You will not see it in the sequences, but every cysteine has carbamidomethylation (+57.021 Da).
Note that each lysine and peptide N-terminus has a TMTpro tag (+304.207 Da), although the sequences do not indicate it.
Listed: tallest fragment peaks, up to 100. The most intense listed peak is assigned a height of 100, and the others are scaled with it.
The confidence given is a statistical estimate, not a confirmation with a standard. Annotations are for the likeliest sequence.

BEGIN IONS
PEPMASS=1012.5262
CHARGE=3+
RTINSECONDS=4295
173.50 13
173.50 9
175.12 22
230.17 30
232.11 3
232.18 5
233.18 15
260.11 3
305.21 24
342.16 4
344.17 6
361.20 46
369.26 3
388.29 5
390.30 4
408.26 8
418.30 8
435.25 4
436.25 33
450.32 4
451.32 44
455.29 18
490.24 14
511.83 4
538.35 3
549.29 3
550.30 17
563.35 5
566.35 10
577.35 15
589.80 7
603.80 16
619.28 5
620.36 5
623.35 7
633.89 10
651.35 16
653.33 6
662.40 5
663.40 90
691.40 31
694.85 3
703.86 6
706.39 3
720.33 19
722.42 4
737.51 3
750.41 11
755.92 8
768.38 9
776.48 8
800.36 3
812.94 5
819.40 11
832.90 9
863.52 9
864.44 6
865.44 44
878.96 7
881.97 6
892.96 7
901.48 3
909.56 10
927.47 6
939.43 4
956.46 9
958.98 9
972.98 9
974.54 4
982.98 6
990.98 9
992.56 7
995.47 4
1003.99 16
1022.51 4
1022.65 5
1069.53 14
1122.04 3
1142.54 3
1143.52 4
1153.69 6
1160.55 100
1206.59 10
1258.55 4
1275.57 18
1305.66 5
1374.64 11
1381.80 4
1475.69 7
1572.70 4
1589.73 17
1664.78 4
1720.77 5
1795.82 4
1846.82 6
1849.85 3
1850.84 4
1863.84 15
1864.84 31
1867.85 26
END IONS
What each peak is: y1 (451.32) | y2 (566.35) | y3 (663.40) | y4 (776.48) | y5 (863.52) | y6 (992.56) | b1 (737.51) | b1++ (369.26) | b3 (909.56) | b3++ (455.29) | b4 (1022.65) | b4++ (511.83) | b5 (1153.69) | b5++ (577.35) | b6++ (633.89) | b7 (1381.80) | b7++ (691.40) | b8++ (755.92) | b9++ (812.94) | b10++ (892.96) | b11++ (972.98) | b12++ (1022.51) | y6-H2O (974.54) | b14-NH3++ (1122.04) | intact tag (305.21)
Candidates: {"KGDIMLDENCCVESLPDK": "almost certain, 99%"}
Molecular formula: C110[13C]21H218N26[15N]6O42S3
Theoretical neutral mass: 3034.5595 Da
Intensity explained: 29%
Cleavages seen: 16 of 17
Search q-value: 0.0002
Source protein: Switch-associated protein 70 (Swap70, A6I811)
Location: 251-268
Species: Rattus norvegicus
Order not fixed by the main ion series: G2-D3

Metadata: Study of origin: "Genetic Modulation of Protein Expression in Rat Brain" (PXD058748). Origin (species): Rattus norvegicus. Recorded for this sample: material: whole brain. Enzyme: trypsin. Run on Orbitrap Fusion, fragmented with HCD.